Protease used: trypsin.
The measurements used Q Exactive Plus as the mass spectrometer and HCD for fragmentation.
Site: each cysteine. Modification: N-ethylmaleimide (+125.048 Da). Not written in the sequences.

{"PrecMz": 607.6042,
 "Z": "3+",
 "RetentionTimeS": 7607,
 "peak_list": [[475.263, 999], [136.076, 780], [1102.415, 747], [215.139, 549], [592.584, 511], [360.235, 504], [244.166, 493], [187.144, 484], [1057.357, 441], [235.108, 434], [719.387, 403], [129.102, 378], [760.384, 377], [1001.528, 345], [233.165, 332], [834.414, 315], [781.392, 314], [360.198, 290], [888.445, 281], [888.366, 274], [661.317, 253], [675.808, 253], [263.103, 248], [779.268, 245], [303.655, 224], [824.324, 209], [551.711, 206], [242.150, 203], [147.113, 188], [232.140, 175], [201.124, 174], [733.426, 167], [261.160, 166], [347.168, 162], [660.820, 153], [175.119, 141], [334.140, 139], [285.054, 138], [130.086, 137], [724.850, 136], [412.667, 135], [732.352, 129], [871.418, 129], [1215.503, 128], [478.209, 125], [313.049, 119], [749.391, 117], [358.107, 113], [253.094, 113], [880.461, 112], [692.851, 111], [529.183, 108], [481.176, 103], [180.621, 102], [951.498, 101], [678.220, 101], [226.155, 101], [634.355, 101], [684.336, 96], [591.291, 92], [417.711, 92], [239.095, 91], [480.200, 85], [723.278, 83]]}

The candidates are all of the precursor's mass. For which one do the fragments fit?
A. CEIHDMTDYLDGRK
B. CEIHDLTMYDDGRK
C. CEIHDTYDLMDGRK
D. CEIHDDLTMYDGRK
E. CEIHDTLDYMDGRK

Selected: C, CEIHDTYDLMDGRK. Looking at matched b and y ions, we get 8 for A, 8 for B, 18 for C, 8 for D and 12 for E.

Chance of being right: 99%
What each peak is: 475.263 = y4+, 136.076 = Imm-Y, 1102.415 = b8+, 360.235 = y3+, 719.387 = y6+, 129.102 = y1-H2O+, 834.414 = y7+, 360.198 = y6++, 675.808 = y11++, 303.655 = y5++, 824.324 = b6+, 551.711 = b8++, 147.113 = y1+, 130.086 = y1-NH3+, 412.667 = b6++, 732.352 = y12++, 1215.503 = b9+, 358.107 = b2+, 180.621 = y3++, 417.711 = y7++, 723.278 = b5+
Likely co-fragmented peptide: DFAM(+15.99)VNYIPK [z=2] - 244.166 = y2+, 263.103 = b2+, 334.140 = b3+, 481.176 = b4+, 634.355 = y5+, 733.426 = y6+, 880.461 = y7+, 951.498 = y8+